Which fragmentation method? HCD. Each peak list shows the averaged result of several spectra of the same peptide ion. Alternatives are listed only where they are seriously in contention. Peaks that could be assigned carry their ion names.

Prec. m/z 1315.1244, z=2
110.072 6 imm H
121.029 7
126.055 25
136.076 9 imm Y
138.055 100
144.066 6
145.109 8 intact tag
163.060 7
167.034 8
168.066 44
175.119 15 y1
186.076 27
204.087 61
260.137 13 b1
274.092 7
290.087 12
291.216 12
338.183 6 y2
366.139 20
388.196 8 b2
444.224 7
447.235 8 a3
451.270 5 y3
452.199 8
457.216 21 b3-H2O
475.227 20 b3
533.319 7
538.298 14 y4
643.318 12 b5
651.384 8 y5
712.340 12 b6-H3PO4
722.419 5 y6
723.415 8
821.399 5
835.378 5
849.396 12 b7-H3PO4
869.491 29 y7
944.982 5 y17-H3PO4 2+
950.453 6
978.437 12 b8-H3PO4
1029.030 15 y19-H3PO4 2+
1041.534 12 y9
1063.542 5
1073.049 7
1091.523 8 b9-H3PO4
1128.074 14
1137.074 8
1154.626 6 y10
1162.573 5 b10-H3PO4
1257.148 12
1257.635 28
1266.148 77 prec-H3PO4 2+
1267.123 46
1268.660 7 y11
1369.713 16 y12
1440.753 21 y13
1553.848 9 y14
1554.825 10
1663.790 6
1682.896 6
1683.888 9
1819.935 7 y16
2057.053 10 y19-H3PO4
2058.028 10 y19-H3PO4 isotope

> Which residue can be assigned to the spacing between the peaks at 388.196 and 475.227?
The gap equals 87.031 and corresponds to serine (S), which has a residue mass of 87.032.

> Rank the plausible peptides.
1) (+144.10)-DQSPAS(+79.97)HEIATNLGDFAISLYR - 0.99

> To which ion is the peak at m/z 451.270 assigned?
m/z 451.270 = y3; the last 3 residues (LYR), charge 1+.

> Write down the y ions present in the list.
y1, y2, y3, y4, y5, y6, y7, y9, y10, y11, y12, y13, y14 and y16.

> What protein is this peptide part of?
Alpha-1-antitrypsin 1-1 (Serpina1a, P07758), residues 36 to 57; it is shared, with other genes numbering 3.